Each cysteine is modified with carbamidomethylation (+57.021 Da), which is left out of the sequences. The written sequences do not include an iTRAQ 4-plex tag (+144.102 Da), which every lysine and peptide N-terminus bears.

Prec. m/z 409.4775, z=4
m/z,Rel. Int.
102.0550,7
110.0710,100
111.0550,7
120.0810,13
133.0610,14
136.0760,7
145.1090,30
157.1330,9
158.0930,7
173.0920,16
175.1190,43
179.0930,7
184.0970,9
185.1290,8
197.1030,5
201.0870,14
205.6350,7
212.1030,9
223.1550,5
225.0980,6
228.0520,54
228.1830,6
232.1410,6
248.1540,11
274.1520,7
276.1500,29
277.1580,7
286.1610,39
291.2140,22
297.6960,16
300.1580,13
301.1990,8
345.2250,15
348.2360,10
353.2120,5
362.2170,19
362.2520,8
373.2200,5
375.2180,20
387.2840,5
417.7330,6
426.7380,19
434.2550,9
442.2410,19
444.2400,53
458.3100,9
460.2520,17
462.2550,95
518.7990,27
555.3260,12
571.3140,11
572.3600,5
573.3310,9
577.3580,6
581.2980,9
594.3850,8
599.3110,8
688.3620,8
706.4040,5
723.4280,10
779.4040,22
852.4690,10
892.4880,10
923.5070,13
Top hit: MVSHLAEEFKR (99%)
Modifications: only the fixed ones | Chemical formula: C67[13C]6H119N19[15N]2O19S | Mass error: -2.7 ppm | Intensity explained: 64% | Backbone bonds with an ion: 9 of 10 | Precursor neutral mass: 1633.881 Da
Peaks accounted for: 102.06 immonium E, 110.07 immonium H, 120.08 immonium F, 145.11 tag ion, 157.13 int(LA-CO), 158.09 y1-NH3, 173.09 int(AE-CO), 175.12 y1, 185.13 int(LA), 197.10 int(SH-CO), 201.09 int(AE), 225.10 int(SH), 248.15 a1, 276.15 b1, 297.70 y3^2, 300.16 b4^2, 353.21 y4-H2O^2, 362.22 y4^2, 375.22 b2, 417.73 y5-H2O^2, 426.74 y5^2, 434.26 a3, 444.24 b3-H2O, 462.26 b3, 518.80 y7^2, 571.31 a4, 577.36 y3-NH3, 581.30 b4-H2O, 594.39 y3, 599.31 b4, 706.40 y4-NH3, 723.43 y4, 852.47 y5, 923.51 y6

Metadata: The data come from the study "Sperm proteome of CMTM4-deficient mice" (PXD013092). Sample origin: Mus musculus. Conditions of this sample: material: sperm; itraq mix: Cmtm4 knockout and wild type. The proteins had been digested by trypsin. Which instrument? Q Exactive.